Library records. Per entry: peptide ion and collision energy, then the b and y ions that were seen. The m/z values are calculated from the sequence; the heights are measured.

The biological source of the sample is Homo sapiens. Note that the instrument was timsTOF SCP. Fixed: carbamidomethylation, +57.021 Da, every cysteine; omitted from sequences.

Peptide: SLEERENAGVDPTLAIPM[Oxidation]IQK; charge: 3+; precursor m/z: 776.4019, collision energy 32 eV
388.255|408 <y(3)>
493.731|592 <b(9)^2>
543.265|552 <b(10)^2>
564.328|736 <y(10)^2>
600.778|848 <b(11)^2>
615.310|999 <b(5)>
621.842|782 <y(11)^2>
632.344|907 <y(5)>
649.305|611 <b(12)^2>
699.828|670 <b(13)^2>
744.352|145 <b(6)>
745.428|467 <y(6)>
756.370|927 <b(14)^2>
791.889|539 <b(15)^2>
816.465|657 <y(7)>
848.431|730 <b(16)^2>
858.395|427 <b(7)>
929.432|250 <b(8)>
929.549|467 <y(8)>
986.454|342 <b(9)>
1030.597|440 <y(9)>
1085.522|204 <b(10)>
1127.649|539 <y(10)>
1200.549|756 <b(11)>
1242.676|506 <y(11)>
1398.650|427 <b(13)>

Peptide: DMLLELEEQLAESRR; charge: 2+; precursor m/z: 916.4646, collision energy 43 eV
331.220|853 <y(2)>
360.159|999 <b(3)>
473.243|538 <b(4)>
602.285|338 <b(5)>
618.332|515 <y(5)>
715.370|645 <b(6)>
988.517|384 <y(8)>
1117.560|184 <y(9)>

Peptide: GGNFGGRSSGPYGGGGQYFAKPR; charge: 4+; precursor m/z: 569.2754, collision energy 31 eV
229.093|356 <b(3)>
272.172|843 <y(2)>
309.690|999 <y(5)^2>
376.162|468 <b(4)>
391.221|543 <y(6)^2>
400.267|375 <y(3)>
433.183|568 <b(5)>
455.251|612 <y(7)^2>
471.304|443 <y(4)>
483.761|606 <y(8)^2>
487.726|961 <b(11)^2>
512.272|724 <y(9)^2>
540.783|418 <y(10)^2>
569.294|880 <y(11)^2>
618.372|930 <y(5)>
646.306|575 <b(7)>
650.825|955 <y(12)^2>
699.352|674 <y(13)^2>
733.338|450 <b(8)>
781.436|668 <y(6)>
820.370|144 <b(9)>
877.391|169 <b(10)>
909.494|450 <y(7)>
966.516|506 <y(8)>
1023.501|481 <y(20)^2>
1023.537|362 <y(9)>
1080.558|244 <y(10)>
1137.580|56 <y(11)>
1300.643|431 <y(12)>

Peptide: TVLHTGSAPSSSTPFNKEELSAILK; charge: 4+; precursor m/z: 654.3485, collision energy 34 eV
444.318|999 <y(4)>
531.350|288 <y(5)>
694.893|613 <y(12)^2>
696.367|527 <b(7)>
767.405|325 <b(8)>
773.477|405 <y(7)>
788.933|484 <y(14)^2>
832.449|539 <y(15)^2>
875.965|362 <y(16)^2>
951.489|423 <b(10)>

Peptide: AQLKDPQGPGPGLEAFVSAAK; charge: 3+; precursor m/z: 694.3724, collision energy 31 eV
289.187|297 <y(3)>
313.187|40 <b(3)>
376.219|166 <y(4)>
419.725|392 <b(8)^2>
441.282|385 <b(4)>
468.251|488 <b(9)^2>
468.263|519 <y(9)^2>
475.287|285 <y(5)>
496.762|392 <b(10)^2>
545.288|460 <b(11)^2>
545.301|745 <y(11)^2>
556.309|333 <b(5)>
573.799|71 <b(12)^2>
573.811|385 <y(12)^2>
622.338|543 <y(13)^2>
622.356|353 <y(6)>
630.341|404 <b(13)^2>
650.848|999 <y(14)^2>
693.393|416 <y(7)>
694.862|674 <b(14)^2>
763.404|440 <y(16)^2>
781.420|246 <b(7)>
820.918|242 <y(17)^2>
822.436|333 <y(8)>
838.442|567 <b(8)>
884.965|583 <y(18)^2>
935.520|182 <y(9)>
941.507|440 <y(19)^2>
992.516|206 <b(10)>
992.541|36 <y(10)>
1089.594|222 <y(11)>
1146.590|107 <b(12)>
1146.615|329 <y(12)>
1243.668|436 <y(13)>

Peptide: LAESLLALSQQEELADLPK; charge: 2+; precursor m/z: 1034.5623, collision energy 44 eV
244.166|999 <y(2)>
314.171|751 <b(3)>
357.250|793 <y(3)>
401.203|933 <b(4)>
472.277|776 <y(4)>
514.287|958 <b(5)>
543.314|867 <y(5)>
627.371|966 <b(6)>
656.398|685 <y(6)>
698.408|702 <b(7)>
785.440|405 <y(7)>
811.492|636 <b(8)>
898.524|503 <b(9)>
914.483|545 <y(8)>
1026.583|198 <b(10)>
1042.542|74 <y(9)>
1154.642|479 <b(11)>
1170.600|74 <y(10)>
1257.632|173 <y(11)>
1370.716|528 <y(12)>
1412.727|553 <b(13)>
1441.753|611 <y(13)>
1525.811|223 <b(14)>
1554.837|454 <y(14)>

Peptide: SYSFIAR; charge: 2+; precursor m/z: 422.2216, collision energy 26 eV
251.103|822 <b(2)>
338.135|563 <b(3)>
359.240|683 <y(3)>
506.309|999 <y(4)>
593.341|632 <y(5)>
756.404|468 <y(6)>

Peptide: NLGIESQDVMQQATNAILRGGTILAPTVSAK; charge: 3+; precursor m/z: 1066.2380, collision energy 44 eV
228.134|850 <b(2)>
398.240|744 <b(4)>
527.282|733 <b(5)>
602.351|797 <y(6)>
673.388|627 <y(7)>
692.420|999 <y(14)^2>
784.480|967 <y(16)^2>
927.544|861 <y(19)^2>
1000.604|425 <y(10)>
1057.625|96 <y(11)>
1114.647|202 <y(12)>
1149.579|96 <b(22)^2>
1215.567|234 <b(11)>

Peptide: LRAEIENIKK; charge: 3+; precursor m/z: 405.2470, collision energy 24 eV
270.192|220 <b(2)>
275.208|62 <y(2)>
341.230|296 <b(3)>
388.292|202 <y(3)>
470.267|999 <b(8)^2>
470.272|574 <b(4)>
502.335|217 <y(4)>
534.314|158 <b(9)^2>
583.356|179 <b(5)>
631.377|267 <y(5)>
712.399|308 <b(6)>
826.442|173 <b(7)>

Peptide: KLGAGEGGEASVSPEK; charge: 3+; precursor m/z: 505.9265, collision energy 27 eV
276.155|322 <y(2)>
278.658|621 <b(6)^2>
335.680|450 <b(8)^2>
370.245|461 <b(4)>
373.208|766 <y(3)>
400.201|444 <b(9)^2>
427.266|344 <b(5)>
435.719|366 <b(10)^2>
452.225|733 <y(9)^2>
460.240|838 <y(4)>
556.309|266 <b(6)>
559.309|621 <y(5)>
613.330|439 <b(7)>
646.341|999 <y(6)>
670.352|555 <b(8)>
717.378|488 <y(7)>
799.394|549 <b(9)>
846.420|316 <y(8)>
870.432|522 <b(10)>
903.442|239 <y(9)>
957.464|439 <b(11)>
960.463|250 <y(10)>

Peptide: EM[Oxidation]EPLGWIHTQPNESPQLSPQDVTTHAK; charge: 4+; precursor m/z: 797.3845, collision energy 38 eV
277.085|755 <b(2)>
355.209|704 <y(3)>
406.128|525 <b(3)>
456.257|999 <y(4)>
498.759|661 <y(9)^2>
542.275|819 <y(10)^2>
557.304|625 <y(5)>
616.265|309 <b(5)>
656.373|460 <y(6)>
711.373|862 <y(13)^2>
771.400|683 <y(7)>
775.359|978 <b(13)^2>
883.396|697 <b(15)^2>
899.458|453 <y(8)>
995.952|489 <b(17)^2>
996.511|604 <y(9)>
1039.511|776 <y(19)^2>
1083.543|467 <y(10)>

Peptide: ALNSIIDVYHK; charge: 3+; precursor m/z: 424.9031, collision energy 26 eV
284.172|382 <y(2)>
299.171|417 <b(3)>
386.203|417 <b(4)>
387.711|999 <y(6)^2>
447.235|476 <y(3)>
499.287|540 <b(5)>
546.303|681 <y(4)>
661.330|517 <y(5)>
774.414|229 <y(6)>
887.499|452 <y(7)>
974.531|599 <y(8)>
1088.573|376 <y(9)>

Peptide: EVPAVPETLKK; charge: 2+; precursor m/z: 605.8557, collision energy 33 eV
229.118|279 <b(2)>
275.208|200 <y(2)>
326.171|157 <b(3)>
388.292|150 <y(3)>
397.208|198 <b(4)>
489.340|221 <y(4)>
496.277|78 <b(5)>
618.382|251 <y(5)>
715.435|999 <y(6)>
814.503|219 <y(7)>
885.540|198 <y(8)>
982.593|223 <y(9)>